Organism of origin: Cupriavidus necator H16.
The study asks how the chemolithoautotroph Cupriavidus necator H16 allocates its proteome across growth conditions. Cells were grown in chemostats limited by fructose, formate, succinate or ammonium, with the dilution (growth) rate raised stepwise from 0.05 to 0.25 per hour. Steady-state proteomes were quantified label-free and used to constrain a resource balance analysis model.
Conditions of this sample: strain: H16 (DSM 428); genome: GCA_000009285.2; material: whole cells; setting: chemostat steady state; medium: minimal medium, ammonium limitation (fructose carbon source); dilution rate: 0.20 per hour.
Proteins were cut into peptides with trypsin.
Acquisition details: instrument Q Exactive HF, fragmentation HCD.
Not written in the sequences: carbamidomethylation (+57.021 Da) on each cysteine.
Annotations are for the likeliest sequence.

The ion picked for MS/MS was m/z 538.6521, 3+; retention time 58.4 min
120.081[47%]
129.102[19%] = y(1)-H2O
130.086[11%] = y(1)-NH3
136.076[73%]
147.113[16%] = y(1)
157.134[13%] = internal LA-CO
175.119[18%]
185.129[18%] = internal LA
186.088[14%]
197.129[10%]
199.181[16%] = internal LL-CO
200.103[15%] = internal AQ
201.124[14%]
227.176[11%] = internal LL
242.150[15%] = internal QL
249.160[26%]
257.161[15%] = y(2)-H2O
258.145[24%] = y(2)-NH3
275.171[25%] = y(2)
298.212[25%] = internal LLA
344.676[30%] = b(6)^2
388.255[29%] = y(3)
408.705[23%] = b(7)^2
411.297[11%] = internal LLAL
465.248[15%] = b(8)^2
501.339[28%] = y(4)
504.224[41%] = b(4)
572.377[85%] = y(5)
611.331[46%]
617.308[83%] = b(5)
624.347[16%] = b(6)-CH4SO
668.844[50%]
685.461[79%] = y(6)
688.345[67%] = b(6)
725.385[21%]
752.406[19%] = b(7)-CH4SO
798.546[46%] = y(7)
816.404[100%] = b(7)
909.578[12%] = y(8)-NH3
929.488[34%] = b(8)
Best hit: M[Oxidation]RAELAQLLALLQK
Chance of being right: 99%
Next best: none in contention
PTMs: oxidation on M1; Calculated mass: 1612.9334 Da; Bonds covered: 10 of 13; Organism: Cupriavidus necator; Neutral mass: 1612.934 Da